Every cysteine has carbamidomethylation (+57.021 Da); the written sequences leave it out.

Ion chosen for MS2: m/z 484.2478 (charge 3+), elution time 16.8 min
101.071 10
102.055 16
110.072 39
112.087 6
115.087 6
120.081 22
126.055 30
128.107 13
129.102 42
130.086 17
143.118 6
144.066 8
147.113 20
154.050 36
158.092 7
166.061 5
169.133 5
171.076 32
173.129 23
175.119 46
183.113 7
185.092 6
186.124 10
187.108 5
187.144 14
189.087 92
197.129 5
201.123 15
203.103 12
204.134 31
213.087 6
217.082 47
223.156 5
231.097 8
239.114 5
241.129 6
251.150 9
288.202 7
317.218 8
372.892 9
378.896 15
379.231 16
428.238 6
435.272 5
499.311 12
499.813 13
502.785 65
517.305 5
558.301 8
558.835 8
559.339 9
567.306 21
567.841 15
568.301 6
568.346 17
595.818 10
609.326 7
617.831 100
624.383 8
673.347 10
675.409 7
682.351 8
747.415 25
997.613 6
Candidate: SETETRPTNFIR - 99%
Elemental formula: C61H99N19O22 | Precursor error: +0.3 ppm | Bonds covered: 8 of 11 | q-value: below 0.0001 | Species: Aliivibrio salmonicida | Precursor neutral mass: 1449.722 Da | Order not fixed by the main ion series: T5-R6, P7-N9
Explained peaks:
101.071 10 ?
102.055 16 immonium E
110.072 39 ?
112.087 6 immonium R-NH3
115.087 6 ?
120.081 22 immonium F
126.055 30 ?
128.107 13 ?
129.102 42 ?
130.086 17 ?
143.118 6 ?
144.066 8 ?
147.113 20 ?
154.050 36 ?
158.092 7 y(1)-NH3
166.061 5 ?
169.133 5 ?
171.076 32 ?
173.129 23 ?
175.119 46 y(1)
183.113 7 ?
185.092 6 ?
186.124 10 ?
187.108 5 ?
187.144 14 ?
189.087 92 a(2)
197.129 5 ?
201.123 15 ?
203.103 12 int(ET-CO)
204.134 31 ?
213.087 6 int(ET-H2O)
217.082 47 b(2)
223.156 5 ?
231.097 8 int(ET)
239.114 5 ?
241.129 6 ?
251.150 9 ?
288.202 7 y(2)
317.218 8 ?
372.892 9 ?
378.896 15 ?
379.231 16 ?
428.238 6 ?
435.272 5 y(3)
499.311 12 ?
499.813 13 ?
502.785 65 y(8)++
517.305 5 ?
558.301 8 y(9)-H2O++
558.835 8 ?
559.339 9 ?
567.306 21 y(9)++
567.841 15 ?
568.301 6 ?
568.346 17 ?
595.818 10 ?
609.326 7 ?
617.831 100 y(10)++
624.383 8 ?
673.347 10 y(11)-H2O++
675.409 7 ?
682.351 8 y(11)++
747.415 25 y(6)
997.613 6 ?

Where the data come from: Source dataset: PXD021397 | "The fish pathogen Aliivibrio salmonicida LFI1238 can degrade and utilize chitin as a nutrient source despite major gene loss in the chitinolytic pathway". Source organism: Aliivibrio salmonicida LFI1238. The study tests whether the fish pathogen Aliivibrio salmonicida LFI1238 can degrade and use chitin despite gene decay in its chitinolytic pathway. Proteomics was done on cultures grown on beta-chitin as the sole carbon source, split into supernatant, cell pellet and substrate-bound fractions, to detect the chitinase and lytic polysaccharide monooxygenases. The sample: strain: LFI1238; medium: minimal medium with 1% beta-chitin as sole carbon source; time: mid-exponential phase. Protein cleavage by trypsin. Instrument and fragmentation method: Q Exactive, HCD.